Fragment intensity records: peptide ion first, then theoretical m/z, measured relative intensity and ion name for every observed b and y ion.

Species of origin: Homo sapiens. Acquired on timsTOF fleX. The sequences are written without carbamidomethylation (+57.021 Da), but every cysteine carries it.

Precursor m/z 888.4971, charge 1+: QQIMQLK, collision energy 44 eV
501.249; 87% [b4]
519.296; 100% [y4]
629.308; 87% [b5]
632.380; 33% [y5]
742.392; 89% [b6]

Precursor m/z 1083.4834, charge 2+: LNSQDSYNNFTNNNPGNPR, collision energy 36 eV
272.172; 100% [y2]
443.225; 65% [b4]
540.289; 90% [y5]
808.347; 27% [b7]
983.465; 95% [y9]

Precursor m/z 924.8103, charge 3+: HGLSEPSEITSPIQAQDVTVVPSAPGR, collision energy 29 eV
329.193; 17% [y3]
395.204; 14% [b4]
400.230; 16% [y4]
442.253; 28% [y9^2+]
487.262; 13% [y5]
491.788; 23% [y10^2+]
524.246; 24% [b5]
584.315; 100% [y6]
613.330; 36% [y12^2+]
648.849; 35% [y13^2+]
674.841; 23% [b13^2+]
683.383; 56% [y7]
712.878; 13% [y14^2+]
738.870; 10% [b14^2+]
774.389; 23% [b15^2+]
782.452; 16% [y8]
817.947; 13% [y16^2+]
838.418; 20% [b16^2+]
861.463; 23% [y17^2+]
883.500; 23% [y9]
895.931; 14% [b17^2+]
911.987; 21% [y18^2+]
945.466; 43% [b18^2+]
950.458; 18% [b9]
982.568; 19% [y10]
995.989; 21% [b19^2+]
1033.050; 19% [y20^2+]
1045.524; 47% [b20^2+]
1051.505; 13% [b10]
1095.058; 49% [b21^2+]
1097.595; 26% [y11]
1125.092; 16% [y22^2+]
1138.537; 5% [b11]
1143.584; 12% [b22^2+]
1187.100; 16% [b23^2+]
1222.619; 21% [b24^2+]
1225.654; 13% [y12]
1296.691; 11% [y13]

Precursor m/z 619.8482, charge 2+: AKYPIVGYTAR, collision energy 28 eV
567.289; 32% [y5]
666.357; 34% [y6]
672.408; 17% [b6]
779.441; 27% [y7]
876.494; 100% [y8]
1039.557; 22% [y9]
1064.578; 17% [b10]

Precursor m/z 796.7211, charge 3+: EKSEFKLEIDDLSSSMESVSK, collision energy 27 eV
549.288; 64% [y5]
610.314; 64% [b10^2+]
680.328; 62% [y6]
724.369; 47% [b12^2+]
767.360; 54% [y7]
854.392; 30% [y8]
941.424; 51% [y9]
1022.493; 100% [y18^2+]
1284.562; 25% [y12]
1334.647; 12% [b11]

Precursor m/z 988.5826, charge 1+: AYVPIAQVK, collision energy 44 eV
374.240; 75% [y3]
445.277; 79% [y4]
544.313; 69% [b5]
615.350; 100% [b6]
655.414; 72% [y6]
743.409; 26% [b7]
842.477; 85% [b8]

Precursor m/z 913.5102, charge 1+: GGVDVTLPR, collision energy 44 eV
272.172; 100% [y2]
329.146; 70% [b4]
385.256; 70% [y3]
585.372; 76% [y5]
642.346; 70% [b7]

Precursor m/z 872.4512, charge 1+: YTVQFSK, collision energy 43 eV
381.213; 100% [y3]
492.245; 79% [b4]
509.272; 62% [y4]
608.340; 97% [y5]
639.314; 85% [b5]
709.388; 64% [y6]
726.346; 68% [b6]

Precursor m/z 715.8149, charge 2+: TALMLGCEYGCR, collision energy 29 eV
173.092; 4% [b2]
286.176; 45% [b3]
392.171; 29% [y3]
417.217; 22% [b4]
530.301; 60% [b5]
555.234; 28% [y4]
587.322; 23% [b6]
684.277; 4% [y5]
844.308; 26% [y6]
876.395; 16% [b8]
901.329; 100% [y7]
1014.413; 21% [y8]
1039.459; 21% [b9]
1145.454; 29% [y9]
1258.538; 18% [y10]

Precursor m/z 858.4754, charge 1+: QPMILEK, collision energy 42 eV
357.159; 95% [b3]
470.243; 37% [b4]
502.324; 75% [y4]
583.327; 100% [b5]
633.364; 67% [y5]
712.370; 69% [b6]
730.417; 34% [y6]